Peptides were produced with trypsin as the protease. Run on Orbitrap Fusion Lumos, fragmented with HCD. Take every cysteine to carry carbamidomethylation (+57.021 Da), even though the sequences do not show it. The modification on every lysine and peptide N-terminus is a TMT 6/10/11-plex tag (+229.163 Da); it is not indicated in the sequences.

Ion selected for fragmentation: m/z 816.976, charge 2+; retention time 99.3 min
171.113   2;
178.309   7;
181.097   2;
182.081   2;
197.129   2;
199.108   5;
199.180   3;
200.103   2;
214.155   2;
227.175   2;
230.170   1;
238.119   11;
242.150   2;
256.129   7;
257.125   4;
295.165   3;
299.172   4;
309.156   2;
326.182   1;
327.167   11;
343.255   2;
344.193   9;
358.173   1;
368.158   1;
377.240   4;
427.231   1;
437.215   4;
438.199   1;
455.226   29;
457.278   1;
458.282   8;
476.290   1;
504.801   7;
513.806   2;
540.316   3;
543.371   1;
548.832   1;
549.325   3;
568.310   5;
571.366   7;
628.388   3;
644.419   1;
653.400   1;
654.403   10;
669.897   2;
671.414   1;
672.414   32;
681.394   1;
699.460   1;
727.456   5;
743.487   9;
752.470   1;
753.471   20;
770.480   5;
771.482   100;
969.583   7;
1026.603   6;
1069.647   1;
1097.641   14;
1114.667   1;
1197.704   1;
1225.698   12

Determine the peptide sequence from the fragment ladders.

The precursor is at m/z 816.976, its charge is 2+, and its neutral mass is 1631.937 Da.

b series, reading in from the N-terminus, initial value a proton (1.007):
b1 343.255: +342.248 = L/I with the terminal +229.16
b2 458.282: +115.027 = D
b3 571.366: +113.084 = L/I
b4 672.414: +101.048 = T
b5 771.482: +99.068 = V
b7 969.583: +198.101 = possibly P + T (order not shown)
b8 1026.603: +57.020 = G
b9 1097.641: +71.038 = A
b10 1225.698: +128.057 = Q
Remaining mass between the last b ion and MH+ - H2O: 389.24 = unidentified residues

Partial sequence: LDLTV<198.101>GAQ<389.24>. Each L may be isoleucine.

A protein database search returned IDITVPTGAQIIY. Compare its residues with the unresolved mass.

PT weighs 198.100, for the gap of 198.101.
IIY weighs 389.231, for the gap of 389.24.
Its calculated mass is 1631.934 Da, and the precursor gives 1631.937.

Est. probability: 99%
Fragment matches: 171.113 [internal-PT-CO], 181.097 [internal-PT-H2O], 182.081 [y1], 197.129 [internal-VP], 199.108 [internal-PT], 199.180 [internal-II-CO], 200.103 [internal-AQ], 214.155 [internal-QI-CO], 227.175 [internal-II], 230.170 [intact tag], 238.119 [internal-PTG-H2O], 242.150 [internal-QI], 256.129 [internal-PTG], 257.125 [internal-GAQ], 295.165 [y2], 327.167 [internal-PTGA], 343.255 [b1], 358.173 [internal-TGAQ], 455.226 [internal-PTGAQ], 458.282 [b2], 543.371 [a3], 568.310 [internal-PTGAQI], 571.366 [b3], 644.419 [a4], 654.403 [b4-H2O], 672.414 [b4], 743.487 [a5], 753.471 [b5-H2O], 771.482 [b5], 969.583 [b7], 1026.603 [b8], 1069.647 [a9], 1097.641 [b9], 1197.704 [a10], 1225.698 [b10]